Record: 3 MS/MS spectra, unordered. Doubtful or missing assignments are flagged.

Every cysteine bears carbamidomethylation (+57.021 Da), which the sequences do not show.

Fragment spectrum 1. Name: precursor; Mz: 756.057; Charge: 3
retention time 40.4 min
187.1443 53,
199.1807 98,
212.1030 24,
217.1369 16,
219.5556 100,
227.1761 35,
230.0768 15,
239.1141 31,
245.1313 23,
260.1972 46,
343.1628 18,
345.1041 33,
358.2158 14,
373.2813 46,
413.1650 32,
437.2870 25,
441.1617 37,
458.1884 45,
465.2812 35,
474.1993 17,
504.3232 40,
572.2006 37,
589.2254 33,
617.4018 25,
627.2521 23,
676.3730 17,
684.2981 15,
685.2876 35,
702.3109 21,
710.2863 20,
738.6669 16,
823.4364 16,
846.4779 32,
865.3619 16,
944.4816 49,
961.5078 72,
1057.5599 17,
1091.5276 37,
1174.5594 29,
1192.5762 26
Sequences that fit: no confident match
Neutral mass: 2265.149 Da

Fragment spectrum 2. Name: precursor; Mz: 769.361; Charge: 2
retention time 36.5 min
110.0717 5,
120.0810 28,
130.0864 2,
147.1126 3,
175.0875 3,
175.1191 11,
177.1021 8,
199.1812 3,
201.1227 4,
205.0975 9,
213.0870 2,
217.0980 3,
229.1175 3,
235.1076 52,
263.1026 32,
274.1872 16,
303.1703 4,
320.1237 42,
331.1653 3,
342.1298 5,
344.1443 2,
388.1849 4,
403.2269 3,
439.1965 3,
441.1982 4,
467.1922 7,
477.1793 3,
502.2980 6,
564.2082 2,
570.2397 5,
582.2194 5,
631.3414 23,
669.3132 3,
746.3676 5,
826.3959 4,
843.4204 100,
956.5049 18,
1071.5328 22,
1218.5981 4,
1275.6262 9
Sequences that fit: not identified
Neutral mass: 1536.707 Da

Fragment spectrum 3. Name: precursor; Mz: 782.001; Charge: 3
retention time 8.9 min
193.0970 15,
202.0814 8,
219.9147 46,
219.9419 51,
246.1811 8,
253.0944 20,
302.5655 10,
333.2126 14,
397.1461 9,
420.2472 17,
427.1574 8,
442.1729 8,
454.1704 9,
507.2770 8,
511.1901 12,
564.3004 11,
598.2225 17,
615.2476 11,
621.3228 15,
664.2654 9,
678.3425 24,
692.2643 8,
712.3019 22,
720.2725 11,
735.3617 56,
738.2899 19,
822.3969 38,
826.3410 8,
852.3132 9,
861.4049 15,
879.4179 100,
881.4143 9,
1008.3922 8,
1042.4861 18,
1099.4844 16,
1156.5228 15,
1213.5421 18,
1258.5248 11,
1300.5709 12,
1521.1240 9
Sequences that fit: not identified
Neutral mass: 2342.981 Da

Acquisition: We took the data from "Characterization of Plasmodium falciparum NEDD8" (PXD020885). Taxon: Saccharomyces cerevisiae. Experimental condition: strain: BY4741; material: anti-HA immunoprecipitate of cell lysate; genotype: rub1 deletion expressing HA-tagged P. falciparum NEDD8; treatment: anti-HA immunoprecipitation; medium: YPD; extract: in-gel tryptic digest. Digestion: trypsin. Instrument: Q Exactive HF; fragmentation: HCD.